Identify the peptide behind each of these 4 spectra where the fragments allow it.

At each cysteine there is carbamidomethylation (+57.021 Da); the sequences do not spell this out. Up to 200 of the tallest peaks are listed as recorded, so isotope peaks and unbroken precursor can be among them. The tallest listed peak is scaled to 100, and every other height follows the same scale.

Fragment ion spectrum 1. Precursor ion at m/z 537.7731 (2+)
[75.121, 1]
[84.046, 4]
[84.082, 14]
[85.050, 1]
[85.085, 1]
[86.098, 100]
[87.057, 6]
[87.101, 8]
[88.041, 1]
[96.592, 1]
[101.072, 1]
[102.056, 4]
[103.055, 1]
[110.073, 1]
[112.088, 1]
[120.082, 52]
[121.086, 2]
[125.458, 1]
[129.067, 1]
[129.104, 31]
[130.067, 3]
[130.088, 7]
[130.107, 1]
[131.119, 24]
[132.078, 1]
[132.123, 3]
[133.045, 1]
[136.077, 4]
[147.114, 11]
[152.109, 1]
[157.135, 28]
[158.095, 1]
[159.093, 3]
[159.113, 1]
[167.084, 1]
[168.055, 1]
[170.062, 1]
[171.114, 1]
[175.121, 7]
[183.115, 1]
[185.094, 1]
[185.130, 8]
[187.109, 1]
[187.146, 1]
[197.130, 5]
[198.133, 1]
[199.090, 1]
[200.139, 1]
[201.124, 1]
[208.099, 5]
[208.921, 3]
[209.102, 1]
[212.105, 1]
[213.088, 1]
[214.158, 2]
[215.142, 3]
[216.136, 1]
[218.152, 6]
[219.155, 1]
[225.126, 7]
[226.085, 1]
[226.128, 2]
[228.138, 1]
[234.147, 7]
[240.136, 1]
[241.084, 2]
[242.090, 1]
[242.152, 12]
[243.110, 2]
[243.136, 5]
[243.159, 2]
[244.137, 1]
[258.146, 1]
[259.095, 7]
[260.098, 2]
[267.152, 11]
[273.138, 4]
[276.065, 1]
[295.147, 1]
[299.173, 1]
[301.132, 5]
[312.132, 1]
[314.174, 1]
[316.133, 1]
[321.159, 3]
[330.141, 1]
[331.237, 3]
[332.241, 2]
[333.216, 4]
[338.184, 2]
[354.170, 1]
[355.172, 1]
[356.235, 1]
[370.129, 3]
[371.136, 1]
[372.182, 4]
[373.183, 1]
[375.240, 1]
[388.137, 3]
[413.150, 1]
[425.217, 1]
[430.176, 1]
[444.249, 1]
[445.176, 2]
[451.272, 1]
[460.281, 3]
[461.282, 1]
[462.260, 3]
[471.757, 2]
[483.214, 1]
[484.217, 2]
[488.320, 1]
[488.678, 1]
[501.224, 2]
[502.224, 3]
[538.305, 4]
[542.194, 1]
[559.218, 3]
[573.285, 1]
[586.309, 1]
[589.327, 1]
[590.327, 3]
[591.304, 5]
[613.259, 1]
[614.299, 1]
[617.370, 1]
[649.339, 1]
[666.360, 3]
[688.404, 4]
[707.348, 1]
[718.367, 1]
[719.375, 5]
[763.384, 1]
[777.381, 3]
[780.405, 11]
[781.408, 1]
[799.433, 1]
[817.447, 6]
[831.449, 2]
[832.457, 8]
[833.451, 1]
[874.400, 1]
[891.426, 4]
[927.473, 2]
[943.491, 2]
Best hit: unknown

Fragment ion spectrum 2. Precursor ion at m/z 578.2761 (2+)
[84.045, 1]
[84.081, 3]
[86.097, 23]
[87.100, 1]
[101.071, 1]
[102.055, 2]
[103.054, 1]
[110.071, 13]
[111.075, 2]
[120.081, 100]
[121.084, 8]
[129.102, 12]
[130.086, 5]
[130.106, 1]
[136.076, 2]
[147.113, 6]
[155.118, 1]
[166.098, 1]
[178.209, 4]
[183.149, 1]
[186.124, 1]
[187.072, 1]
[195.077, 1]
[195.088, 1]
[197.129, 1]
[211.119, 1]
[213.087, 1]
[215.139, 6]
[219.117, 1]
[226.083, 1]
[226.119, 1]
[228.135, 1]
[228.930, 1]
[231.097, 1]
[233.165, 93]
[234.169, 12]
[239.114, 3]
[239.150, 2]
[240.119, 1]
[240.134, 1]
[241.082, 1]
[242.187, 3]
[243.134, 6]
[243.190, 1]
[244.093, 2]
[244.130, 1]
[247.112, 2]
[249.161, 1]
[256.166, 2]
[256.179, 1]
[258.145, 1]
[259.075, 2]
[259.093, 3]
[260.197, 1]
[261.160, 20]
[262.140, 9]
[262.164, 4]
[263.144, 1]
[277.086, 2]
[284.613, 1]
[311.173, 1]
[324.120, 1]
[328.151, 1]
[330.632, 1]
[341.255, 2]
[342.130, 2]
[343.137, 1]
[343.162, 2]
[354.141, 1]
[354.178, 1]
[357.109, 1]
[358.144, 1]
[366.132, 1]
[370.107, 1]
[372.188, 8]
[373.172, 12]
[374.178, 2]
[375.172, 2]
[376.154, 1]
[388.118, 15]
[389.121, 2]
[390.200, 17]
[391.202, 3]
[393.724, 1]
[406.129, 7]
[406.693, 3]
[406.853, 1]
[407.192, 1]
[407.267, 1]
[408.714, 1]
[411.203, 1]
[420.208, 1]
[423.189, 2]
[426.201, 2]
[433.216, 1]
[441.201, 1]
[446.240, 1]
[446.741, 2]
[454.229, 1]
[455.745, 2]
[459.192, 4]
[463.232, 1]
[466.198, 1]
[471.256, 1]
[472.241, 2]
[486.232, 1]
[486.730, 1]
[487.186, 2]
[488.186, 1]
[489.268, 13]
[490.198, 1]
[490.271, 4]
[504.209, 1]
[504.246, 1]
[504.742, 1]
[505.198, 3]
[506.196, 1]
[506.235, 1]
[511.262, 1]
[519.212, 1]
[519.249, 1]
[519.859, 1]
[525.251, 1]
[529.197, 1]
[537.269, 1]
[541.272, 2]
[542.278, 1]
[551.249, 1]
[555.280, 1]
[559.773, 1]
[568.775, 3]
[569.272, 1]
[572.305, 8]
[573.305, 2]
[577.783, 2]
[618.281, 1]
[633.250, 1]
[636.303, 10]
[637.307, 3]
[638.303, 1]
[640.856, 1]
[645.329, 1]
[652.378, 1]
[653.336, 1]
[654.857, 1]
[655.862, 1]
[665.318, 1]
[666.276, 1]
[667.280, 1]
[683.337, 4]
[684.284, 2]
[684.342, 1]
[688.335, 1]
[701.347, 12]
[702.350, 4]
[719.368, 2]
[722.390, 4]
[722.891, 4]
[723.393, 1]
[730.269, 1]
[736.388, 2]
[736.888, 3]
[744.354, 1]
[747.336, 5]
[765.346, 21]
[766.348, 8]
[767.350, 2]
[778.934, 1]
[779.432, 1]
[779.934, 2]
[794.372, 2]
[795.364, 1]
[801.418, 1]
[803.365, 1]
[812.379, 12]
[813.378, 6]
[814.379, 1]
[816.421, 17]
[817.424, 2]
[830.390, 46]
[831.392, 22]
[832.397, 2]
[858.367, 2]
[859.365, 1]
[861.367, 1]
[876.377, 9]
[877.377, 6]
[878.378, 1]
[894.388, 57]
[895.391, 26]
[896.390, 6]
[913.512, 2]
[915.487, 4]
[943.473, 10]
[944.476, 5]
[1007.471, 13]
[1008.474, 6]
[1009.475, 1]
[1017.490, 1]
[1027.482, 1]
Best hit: FLEEM[Oxidation]VQDK picked at isotope +1 (confidence 0.99)
Monoisotopic mass: 1153.5325 Da
Cleavages seen: 8 of 8
Labelled peaks:
ion	m/z
y1	147.113
y2	262.140
y4	489.268
y5	636.303
y7	894.388
y8	1007.471
b2	261.160
b3	390.200
b4	519.249
b5	666.276
b6	765.346
y1-H2O	129.102
y1-NH3	130.086
y2-H2O	244.130
y3-NH3	373.172
y4-H2O	471.256
y4-NH3	472.241
y5-CH4SO	572.305
y6-CH4SO	701.347
y7-CH4SO	830.390
y8-CH4SO	943.473
b3-H2O	372.188
b6-H2O	747.336
b7-NH3	876.377
a2	233.165
p^2+	577.783
int LE-CO	215.139
int M[Oxidation]V-CO	219.117
int VQ	228.135
int EE-CO	231.097
int EE-H2O	241.082
int LE	243.134
int QD	244.093
int M[Oxidation]V	247.112
int EM[Oxidation]-H2O	259.075
int EE	259.093
int EM[Oxidation]	277.086
int VQD	343.162
int EM[Oxidation]V-H2O	358.144
int M[Oxidation]VQ	375.172
int EM[Oxidation]V	376.154
int EEM[Oxidation]-H2O	388.118
int EEM[Oxidation]	406.129
int M[Oxidation]VQD	490.198
int EM[Oxidation]VQ	504.209
int EEM[Oxidation]V	505.198
int LEEM[Oxidation]	519.212
imm. E-H2O	84.045
imm. K-NH3	84.081
imm. L/I	86.097
imm. Q	101.071
imm. E	102.055
imm. F	120.081
imm. L/I M+1	87.100
imm. F M+1	121.084
y1-H2O M+1	130.106
a2 M+1	234.169
b2 M+1	262.164
y2 M+1	263.144
y3-NH3 M+1	374.178
int EEM[Oxidation]-H2O M+1	389.121
b3 M+1	391.202
y4 M+1	490.271
int EEM[Oxidation]V M+1	506.196
y5-CH4SO M+1	573.305
y5 M+1	637.307
y5 M+2	638.303
b5 M+1	667.280
y6-CH4SO M+1	702.350
b6 M+1	766.348
b6 M+2	767.350
y7-CH4SO M+1	831.392
y7-CH4SO M+2	832.397
b7-NH3 M+1	877.377
b7-NH3 M+2	878.378
y7 M+1	895.391
y7 M+2	896.390
y8-CH4SO M+1	944.476
y8 M+1	1008.474
y8 M+2	1009.475

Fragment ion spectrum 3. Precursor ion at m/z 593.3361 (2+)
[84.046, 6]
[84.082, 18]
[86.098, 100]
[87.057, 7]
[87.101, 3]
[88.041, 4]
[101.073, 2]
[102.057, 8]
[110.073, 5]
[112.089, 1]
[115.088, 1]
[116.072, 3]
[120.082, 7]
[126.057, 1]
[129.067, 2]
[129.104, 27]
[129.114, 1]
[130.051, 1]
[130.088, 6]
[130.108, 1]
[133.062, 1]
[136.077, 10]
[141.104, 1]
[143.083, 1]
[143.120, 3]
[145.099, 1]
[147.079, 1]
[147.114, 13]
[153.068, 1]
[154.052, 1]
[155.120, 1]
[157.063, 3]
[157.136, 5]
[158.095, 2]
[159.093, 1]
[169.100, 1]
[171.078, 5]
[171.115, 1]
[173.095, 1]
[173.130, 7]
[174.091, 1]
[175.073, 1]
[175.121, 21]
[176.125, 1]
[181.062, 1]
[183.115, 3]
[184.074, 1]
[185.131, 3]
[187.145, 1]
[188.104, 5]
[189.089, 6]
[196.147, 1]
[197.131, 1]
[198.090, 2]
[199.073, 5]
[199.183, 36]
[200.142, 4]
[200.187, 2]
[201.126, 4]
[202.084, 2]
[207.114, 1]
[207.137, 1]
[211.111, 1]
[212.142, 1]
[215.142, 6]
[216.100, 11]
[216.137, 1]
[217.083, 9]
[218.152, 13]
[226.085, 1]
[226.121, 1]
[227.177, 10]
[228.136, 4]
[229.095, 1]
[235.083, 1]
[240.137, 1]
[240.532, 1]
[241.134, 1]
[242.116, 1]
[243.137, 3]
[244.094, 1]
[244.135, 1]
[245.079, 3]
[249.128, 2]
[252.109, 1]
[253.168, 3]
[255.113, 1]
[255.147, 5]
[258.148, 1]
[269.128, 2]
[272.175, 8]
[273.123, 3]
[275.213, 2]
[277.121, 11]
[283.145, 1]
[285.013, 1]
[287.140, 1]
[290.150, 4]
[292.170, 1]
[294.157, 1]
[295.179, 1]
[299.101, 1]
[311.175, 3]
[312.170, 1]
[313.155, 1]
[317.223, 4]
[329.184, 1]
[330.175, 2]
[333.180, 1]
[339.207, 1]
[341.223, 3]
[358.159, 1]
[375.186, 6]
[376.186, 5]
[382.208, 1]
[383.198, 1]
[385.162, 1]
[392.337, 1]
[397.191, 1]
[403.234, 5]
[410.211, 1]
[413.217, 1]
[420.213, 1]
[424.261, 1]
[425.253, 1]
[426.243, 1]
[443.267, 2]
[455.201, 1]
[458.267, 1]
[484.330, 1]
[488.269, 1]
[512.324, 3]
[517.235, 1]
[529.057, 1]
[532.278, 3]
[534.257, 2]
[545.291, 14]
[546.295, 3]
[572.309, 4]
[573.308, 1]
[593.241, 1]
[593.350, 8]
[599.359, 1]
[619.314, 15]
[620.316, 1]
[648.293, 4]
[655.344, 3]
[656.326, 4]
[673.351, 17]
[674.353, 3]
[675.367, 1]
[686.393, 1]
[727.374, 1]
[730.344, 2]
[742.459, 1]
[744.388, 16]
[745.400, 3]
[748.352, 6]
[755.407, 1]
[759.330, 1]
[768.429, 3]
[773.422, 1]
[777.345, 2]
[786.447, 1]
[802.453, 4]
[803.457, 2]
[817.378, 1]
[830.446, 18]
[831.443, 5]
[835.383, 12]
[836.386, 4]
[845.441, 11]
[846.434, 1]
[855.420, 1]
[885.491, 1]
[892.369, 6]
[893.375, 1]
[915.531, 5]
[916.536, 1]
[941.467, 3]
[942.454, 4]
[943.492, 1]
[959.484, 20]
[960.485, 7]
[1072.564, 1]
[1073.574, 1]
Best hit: no confident match

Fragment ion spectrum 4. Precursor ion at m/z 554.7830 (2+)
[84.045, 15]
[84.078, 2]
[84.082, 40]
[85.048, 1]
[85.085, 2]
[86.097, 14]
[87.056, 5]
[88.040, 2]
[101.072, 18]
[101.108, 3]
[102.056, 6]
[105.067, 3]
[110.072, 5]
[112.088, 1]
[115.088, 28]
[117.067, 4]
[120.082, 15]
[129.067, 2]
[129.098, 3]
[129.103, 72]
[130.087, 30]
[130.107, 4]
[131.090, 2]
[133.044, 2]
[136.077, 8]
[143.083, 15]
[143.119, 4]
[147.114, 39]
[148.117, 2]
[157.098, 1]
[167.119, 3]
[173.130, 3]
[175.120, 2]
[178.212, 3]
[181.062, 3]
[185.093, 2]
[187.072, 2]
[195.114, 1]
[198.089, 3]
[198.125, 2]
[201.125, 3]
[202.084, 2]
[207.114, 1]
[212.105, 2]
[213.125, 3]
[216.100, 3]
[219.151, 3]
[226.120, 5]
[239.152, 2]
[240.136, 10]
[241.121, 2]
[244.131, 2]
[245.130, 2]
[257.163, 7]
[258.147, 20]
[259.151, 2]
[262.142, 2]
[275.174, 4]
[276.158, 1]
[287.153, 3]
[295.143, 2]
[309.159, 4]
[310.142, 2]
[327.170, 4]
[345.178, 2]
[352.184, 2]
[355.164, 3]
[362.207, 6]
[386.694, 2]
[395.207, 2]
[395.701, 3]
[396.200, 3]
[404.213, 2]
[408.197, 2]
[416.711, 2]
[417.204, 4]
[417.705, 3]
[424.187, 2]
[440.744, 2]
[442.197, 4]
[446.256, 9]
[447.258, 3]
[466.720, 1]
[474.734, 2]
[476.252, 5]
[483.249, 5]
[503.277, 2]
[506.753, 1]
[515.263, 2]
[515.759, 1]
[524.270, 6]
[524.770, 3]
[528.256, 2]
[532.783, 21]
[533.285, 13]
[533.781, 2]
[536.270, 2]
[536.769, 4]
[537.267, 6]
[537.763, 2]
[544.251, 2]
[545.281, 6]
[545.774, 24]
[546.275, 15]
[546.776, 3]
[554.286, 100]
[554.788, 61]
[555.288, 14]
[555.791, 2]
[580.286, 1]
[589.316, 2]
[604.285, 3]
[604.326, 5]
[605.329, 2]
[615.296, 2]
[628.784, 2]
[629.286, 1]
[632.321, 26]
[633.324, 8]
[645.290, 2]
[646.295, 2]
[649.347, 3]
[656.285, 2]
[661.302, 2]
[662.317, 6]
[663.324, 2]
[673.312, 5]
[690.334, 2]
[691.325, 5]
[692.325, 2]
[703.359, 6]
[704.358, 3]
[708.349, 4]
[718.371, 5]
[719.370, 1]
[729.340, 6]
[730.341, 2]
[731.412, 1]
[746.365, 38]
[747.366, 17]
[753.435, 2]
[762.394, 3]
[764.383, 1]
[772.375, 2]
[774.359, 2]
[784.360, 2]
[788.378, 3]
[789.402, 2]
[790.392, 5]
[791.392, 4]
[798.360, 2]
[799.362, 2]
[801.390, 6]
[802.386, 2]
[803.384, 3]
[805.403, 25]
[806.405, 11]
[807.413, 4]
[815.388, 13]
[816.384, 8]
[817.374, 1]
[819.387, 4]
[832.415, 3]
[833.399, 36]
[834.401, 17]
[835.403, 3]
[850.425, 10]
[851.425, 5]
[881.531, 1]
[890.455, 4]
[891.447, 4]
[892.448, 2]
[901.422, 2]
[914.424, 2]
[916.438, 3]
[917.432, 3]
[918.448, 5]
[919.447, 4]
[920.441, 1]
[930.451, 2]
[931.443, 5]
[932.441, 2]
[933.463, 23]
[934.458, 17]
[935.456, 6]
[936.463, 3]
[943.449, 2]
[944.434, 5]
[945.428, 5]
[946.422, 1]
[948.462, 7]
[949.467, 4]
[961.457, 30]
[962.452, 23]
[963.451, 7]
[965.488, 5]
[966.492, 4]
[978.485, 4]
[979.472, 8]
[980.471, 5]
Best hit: unidentified

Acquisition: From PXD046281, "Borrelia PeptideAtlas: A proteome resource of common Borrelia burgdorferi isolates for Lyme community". Sample: Borreliella burgdorferi. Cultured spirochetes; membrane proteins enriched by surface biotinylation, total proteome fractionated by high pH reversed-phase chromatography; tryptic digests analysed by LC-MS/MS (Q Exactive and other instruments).